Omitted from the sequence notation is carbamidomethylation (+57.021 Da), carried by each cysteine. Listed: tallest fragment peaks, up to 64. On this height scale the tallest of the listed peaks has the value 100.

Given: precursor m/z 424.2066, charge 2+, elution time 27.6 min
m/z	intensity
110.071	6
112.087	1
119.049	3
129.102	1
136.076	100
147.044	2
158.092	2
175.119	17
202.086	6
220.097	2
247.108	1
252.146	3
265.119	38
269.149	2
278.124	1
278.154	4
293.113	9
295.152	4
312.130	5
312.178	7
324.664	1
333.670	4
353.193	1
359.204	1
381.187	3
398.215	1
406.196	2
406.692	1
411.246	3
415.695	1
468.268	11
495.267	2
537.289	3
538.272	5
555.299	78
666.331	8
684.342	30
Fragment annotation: 110.071 [immonium H], 112.087 [immonium R-NH3], 136.076 [immonium Y], 158.092 [y1-NH3], 175.119 [y1], 265.119 [a2], 269.149 [y5-H2O 2+], 278.154 [y5 2+], 293.113 [b2], 295.152 [y2-NH3], 312.178 [y2], 333.670 [y6-H2O 2+], 381.187 [int. SGVH], 411.246 [y3], 415.695 [p-NH3 2+], 468.268 [y4], 537.289 [y5-H2O], 538.272 [y5-NH3], 555.299 [y5], 666.331 [y6-H2O], 684.342 [y6]
Top hit: YESGVHR
How sure: 99%
Other contenders: -
Precursor mass error: +0.3 ppm
Share of listed intensity explained: 91%
Backbone bonds with an ion: 6 of 6
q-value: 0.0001
Source protein: Peptide chain release factor 1 (prfA, A0A857DP42)
Protein positions: 176-182
Taxon: Dehalobacter restrictus
Neutral mass: 846.399 Da
Residues whose order the peaks leave open: none

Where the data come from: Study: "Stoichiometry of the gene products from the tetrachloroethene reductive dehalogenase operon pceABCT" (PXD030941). Sample from Dehalobacter restrictus. Digestion protease: trypsin. Acquisition details: instrument Orbitrap Exploris 480, fragmentation HCD.